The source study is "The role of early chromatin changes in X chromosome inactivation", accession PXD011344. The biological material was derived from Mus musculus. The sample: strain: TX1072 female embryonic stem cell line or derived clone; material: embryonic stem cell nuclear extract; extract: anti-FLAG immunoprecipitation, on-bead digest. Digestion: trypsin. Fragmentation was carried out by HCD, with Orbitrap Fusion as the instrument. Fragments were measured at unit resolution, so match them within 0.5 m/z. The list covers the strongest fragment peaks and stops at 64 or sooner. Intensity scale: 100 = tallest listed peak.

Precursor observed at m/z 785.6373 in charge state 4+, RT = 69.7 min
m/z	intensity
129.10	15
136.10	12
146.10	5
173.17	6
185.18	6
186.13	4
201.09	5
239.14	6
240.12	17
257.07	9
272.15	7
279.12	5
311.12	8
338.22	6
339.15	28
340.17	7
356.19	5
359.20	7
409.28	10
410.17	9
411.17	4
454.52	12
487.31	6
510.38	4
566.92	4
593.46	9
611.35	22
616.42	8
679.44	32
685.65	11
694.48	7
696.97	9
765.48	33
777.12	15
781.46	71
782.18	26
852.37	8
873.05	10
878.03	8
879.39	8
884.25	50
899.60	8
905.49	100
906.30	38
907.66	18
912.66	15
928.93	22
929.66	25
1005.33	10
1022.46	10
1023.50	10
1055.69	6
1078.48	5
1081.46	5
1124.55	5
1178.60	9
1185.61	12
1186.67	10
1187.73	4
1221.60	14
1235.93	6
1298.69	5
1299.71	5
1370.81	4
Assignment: QQVAPM(+15.99)DDETGKELVLALYDYQEKSPR [0.99]
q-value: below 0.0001
Protein match: Spectrin alpha chain, non-erythrocytic 1 (Sptan1, P16546)
Protein's organism: Mus musculus
Precursor neutral mass: 3138.520 Da
Peak annotations: 272.15 -> y2; 359.20 -> y3; 487.31 -> y4; 616.42 -> y5; 907.66 -> y7; 454.52 -> y7^2+; 1022.46 -> y8; 1185.61 -> y9; 593.46 -> y9^2+; 685.65 -> y11^2+; 1005.33 -> y17^2+; 1055.69 -> y18^2+; 873.05 -> y22^3+; 905.49 -> y23^3+; 928.93 -> y24^3+; 257.07 -> b2; 129.10 -> b2^2+; 356.19 -> b3; 239.14 -> b2-H2O; 240.12 -> b2-NH3; 338.22 -> b3-H2O; 339.15 -> b3-NH3; 409.28 -> b4-H2O; 884.25 -> b8-NH3; 912.66 -> y15^2+ or b17-H2O^2+; 781.46 -> parent-H2O^4+; 136.10 -> immonium Y; 1186.67 -> y9 iso1